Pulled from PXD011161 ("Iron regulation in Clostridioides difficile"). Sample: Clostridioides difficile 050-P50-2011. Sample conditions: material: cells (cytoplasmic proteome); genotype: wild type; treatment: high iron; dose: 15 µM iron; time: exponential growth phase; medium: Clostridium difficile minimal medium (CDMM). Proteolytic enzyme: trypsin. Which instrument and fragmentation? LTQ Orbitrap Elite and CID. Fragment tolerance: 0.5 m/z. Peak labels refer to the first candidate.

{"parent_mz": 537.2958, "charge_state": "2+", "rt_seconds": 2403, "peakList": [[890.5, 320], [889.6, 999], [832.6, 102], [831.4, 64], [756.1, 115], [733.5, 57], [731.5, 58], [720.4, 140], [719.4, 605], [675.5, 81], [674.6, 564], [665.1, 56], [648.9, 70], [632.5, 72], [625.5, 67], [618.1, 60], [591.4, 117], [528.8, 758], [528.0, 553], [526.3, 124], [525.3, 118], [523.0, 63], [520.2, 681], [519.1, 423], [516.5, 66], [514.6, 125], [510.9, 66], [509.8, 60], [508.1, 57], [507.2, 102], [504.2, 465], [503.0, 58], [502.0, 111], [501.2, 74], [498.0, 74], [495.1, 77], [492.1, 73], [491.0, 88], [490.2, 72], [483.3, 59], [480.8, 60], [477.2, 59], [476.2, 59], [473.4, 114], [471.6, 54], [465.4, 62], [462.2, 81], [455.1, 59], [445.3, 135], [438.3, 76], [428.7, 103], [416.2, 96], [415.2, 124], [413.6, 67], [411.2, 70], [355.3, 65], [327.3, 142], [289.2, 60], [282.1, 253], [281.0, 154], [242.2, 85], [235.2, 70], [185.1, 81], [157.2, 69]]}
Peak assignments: 462.2: y4, 591.4: y5, 719.4: y6, 832.6: y7, 889.6: y8, 502.0: y9^2, 185.1: b2, 242.2: b3, 355.3: b4, 483.3: b5, 465.4: b5-18, 157.2: a2, 327.3: a4, 445.3: y4-17 or y8^2, 528.0: precursor-18^2, 720.4: y6 isotope, 890.5: y8 isotope
Peptide call: AIGIQEDISK (99%)
Modifications: none
Elemental formula: C46H80N12O17
Calculated mass: 1072.5764 Da
Error: +0.6 ppm
Measured neutral mass: 1072.577 Da
Order not shown by the fragments: D7-K10